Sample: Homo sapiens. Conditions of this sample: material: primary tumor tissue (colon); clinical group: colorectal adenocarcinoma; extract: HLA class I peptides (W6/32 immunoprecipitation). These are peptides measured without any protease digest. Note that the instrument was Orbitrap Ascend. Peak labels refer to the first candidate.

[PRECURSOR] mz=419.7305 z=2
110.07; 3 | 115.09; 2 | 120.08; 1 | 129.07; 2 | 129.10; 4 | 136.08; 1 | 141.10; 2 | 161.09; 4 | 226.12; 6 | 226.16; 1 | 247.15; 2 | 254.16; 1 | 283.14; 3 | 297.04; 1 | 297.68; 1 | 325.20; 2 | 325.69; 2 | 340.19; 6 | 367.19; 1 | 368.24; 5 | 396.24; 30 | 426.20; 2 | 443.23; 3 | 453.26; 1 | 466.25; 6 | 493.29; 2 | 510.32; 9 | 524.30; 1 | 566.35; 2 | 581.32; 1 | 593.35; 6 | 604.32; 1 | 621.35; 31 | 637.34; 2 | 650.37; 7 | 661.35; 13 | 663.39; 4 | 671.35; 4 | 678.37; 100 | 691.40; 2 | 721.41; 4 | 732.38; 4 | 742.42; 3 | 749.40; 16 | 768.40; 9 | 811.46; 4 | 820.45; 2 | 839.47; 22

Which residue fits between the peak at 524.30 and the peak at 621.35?
The separation is 97.05, consistent with proline (P) at residue mass 97.05.

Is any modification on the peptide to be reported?
Negative.

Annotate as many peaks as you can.
129.07 [AG internal], 161.09 [y2], 226.12 [PAG internal], 254.16 [RP internal], 283.14 [GAPG internal], 325.20 [b3], 368.24 [a4], 396.24 [b4], 443.23 [y6], 453.26 [b5], 524.30 [b6], 593.35 [a7], 604.32 [b7-17], 621.35 [b7], 650.37 [a8], 661.35 [b8-17], 678.37 [b8], 721.41 [a9], 732.38 [b9-17], 749.40 [b9]

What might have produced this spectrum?
ARPAGAPGAA (prob. 90%); RPAGAPGAAA (prob. 5%)

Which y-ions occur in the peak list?
y2 and y6.

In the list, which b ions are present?
b3, b4, b5, b6, b7, b8 and b9.

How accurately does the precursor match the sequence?
Computed m/z 419.7301, giving +0.9 ppm error.